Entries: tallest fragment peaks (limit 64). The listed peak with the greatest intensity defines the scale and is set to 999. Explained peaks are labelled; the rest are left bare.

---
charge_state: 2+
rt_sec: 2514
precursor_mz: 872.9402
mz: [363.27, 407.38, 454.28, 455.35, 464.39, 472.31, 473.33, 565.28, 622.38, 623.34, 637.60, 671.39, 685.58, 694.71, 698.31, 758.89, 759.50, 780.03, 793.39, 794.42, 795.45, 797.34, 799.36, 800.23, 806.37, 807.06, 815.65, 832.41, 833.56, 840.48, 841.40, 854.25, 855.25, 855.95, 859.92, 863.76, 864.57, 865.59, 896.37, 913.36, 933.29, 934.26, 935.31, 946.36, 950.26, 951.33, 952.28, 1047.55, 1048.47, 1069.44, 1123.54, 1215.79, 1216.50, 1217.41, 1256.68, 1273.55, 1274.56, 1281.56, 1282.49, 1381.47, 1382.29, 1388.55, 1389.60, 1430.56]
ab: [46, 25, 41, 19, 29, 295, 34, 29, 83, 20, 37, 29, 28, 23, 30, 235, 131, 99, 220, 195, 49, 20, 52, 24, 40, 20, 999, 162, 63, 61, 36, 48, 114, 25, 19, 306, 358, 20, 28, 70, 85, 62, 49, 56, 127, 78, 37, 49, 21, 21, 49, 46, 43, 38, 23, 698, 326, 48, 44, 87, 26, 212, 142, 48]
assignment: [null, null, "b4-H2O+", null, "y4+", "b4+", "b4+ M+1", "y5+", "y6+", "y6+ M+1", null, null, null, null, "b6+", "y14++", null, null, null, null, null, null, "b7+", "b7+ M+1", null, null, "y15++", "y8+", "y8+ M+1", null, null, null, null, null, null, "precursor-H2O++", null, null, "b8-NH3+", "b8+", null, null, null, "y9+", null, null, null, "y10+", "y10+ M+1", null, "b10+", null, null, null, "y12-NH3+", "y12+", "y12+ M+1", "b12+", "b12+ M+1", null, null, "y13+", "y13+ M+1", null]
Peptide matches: {"DIKDPETNPIGTGPYK": "99%"}
Modified residues: none
Molecular formula: C77H121N19O27
Bond coverage: 10 of 15
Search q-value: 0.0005
Protein: Peptide/nickel transport system substrate-binding protein (SAMN02745229_00618, A0A1M5TTC9)
Residues: 171-186
Neutral mass: 1743.866 Da
Residues whose order the peaks leave open: P5-E6, P9-I10, G13-K16

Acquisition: Sample details: medium: YCFA medium. Digestion protease: trypsin. These are CID spectra. Fragment tolerance: 0.5 m/z.